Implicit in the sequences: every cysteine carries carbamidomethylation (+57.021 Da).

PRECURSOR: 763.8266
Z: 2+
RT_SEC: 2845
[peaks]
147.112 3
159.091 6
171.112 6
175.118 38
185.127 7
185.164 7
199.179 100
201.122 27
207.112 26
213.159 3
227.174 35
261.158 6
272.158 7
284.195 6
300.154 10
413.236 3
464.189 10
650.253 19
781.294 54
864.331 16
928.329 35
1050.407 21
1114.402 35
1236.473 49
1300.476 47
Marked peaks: 175.118 = y1; 464.189 = y3; 650.253 = y5; 781.294 = y6; 928.329 = y7; 1114.402 = y8; 1300.476 = y10; 227.174 = b2; 284.195 = b3; 413.236 = b4; 864.331 = y7-CH4SO; 1050.407 = y8-CH4SO; 1236.473 = y10-CH4SO; 199.179 = a2; 171.112 = int IG; 300.154 = int IGE; 159.091 = Imm-W
Leading candidate: LIGEWM[Oxidation]MADCER
Probability correct: 98%
Next best: none close
PTMs: oxidation on M6; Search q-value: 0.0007; Residues the ladder does not order: A8-D9, C10-E11

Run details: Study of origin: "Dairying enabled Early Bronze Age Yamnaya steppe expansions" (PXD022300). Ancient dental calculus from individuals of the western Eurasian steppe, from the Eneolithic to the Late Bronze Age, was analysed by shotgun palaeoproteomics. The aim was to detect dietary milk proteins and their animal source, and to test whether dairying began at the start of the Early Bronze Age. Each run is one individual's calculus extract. Sample details: organism: Homo sapiens; material: dental calculus (ancient). Proteins were proteolysed with trypsin. Mass spectrometer used: Q Exactive HF.